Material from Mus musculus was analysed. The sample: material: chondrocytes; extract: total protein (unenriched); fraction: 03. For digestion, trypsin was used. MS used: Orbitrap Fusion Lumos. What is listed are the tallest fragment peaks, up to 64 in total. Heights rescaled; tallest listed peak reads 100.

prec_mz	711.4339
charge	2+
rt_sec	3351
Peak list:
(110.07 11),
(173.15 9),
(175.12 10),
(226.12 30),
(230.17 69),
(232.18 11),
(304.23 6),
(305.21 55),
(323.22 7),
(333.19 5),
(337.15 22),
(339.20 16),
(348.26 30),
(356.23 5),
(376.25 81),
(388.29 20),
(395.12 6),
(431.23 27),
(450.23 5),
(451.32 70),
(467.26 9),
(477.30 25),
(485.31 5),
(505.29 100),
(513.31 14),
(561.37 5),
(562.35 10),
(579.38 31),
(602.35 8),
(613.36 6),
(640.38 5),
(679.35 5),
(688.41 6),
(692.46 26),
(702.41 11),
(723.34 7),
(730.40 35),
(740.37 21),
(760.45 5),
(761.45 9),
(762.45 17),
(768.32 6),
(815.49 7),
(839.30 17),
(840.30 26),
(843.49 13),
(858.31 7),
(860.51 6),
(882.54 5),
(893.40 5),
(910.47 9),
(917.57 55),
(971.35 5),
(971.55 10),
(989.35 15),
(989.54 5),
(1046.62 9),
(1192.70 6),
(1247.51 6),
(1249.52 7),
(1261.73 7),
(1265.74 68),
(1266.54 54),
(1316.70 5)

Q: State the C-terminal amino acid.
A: K = lysine.

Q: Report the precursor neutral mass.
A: 1420.853 Da, the result of (m/z minus 1.00728) times 2.

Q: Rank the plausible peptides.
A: [TMTpro]-AEPQLQK[TMTpro]
Confidence in the match: very strong, 98%
Lower-ranked matches: none in contention

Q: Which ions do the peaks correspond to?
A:
int(PQ)	226.12
tag ion	305.21
int(PQL)	339.20
a1	348.26
b1	376.25
y1	451.32
int(PQLQ)	467.26
a2	477.30
b2	505.29
y2-H2O	561.37
y2-NH3	562.35
y2	579.38
b3	602.35
y3	692.46
a4	702.41
b4	730.40
a5	815.49
b5	843.49
y5	917.57
b6	971.55
y6	1046.62

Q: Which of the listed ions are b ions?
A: b1, b2, b3, b4, b5 and b6.